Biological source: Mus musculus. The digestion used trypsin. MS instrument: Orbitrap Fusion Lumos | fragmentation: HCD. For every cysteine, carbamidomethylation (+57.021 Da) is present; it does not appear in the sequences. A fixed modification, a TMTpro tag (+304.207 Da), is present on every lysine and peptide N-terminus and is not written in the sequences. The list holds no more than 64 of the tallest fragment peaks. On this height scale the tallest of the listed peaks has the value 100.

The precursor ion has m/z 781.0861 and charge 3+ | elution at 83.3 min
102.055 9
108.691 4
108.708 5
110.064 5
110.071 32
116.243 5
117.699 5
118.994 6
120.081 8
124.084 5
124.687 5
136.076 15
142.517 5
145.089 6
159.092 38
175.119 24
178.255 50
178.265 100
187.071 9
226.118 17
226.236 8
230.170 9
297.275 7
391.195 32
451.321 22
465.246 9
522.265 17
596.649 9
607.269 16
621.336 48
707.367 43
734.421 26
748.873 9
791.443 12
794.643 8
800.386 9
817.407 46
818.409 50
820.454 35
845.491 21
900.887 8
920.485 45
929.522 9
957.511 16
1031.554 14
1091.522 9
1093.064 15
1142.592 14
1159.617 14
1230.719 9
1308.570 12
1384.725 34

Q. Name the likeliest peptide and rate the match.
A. CLEIHPQQADAMELLLR
Certainty: 99%

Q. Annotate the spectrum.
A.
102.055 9 imm(E)
108.691 4 n/a
108.708 5 n/a
110.064 5 n/a
110.071 32 imm(H)
116.243 5 n/a
117.699 5 n/a
118.994 6 n/a
120.081 8 n/a
124.084 5 n/a
124.687 5 n/a
136.076 15 n/a
142.517 5 n/a
145.089 6 n/a
159.092 38 n/a
175.119 24 y1
178.255 50 n/a
178.265 100 n/a
187.071 9 n/a
226.118 17 n/a
226.236 8 n/a
230.170 9 n/a
297.275 7 n/a
391.195 32 n/a
451.321 22 n/a
465.246 9 b1
522.265 17 n/a
596.649 9 n/a
607.269 16 n/a
621.336 48 n/a
707.367 43 b3
734.421 26 n/a
748.873 9 b10^2
791.443 12 n/a
794.643 8 n/a
800.386 9 n/a
817.407 46 n/a
818.409 50 n/a
820.454 35 b4
845.491 21 y7
900.887 8 n/a
920.485 45 n/a
929.522 9 a5
957.511 16 b5
1031.554 14 y9
1091.522 9 n/a
1093.064 15 n/a
1142.592 14 y10-NH3
1159.617 14 y10
1230.719 9 n/a
1308.570 12 n/a
1384.725 34 y12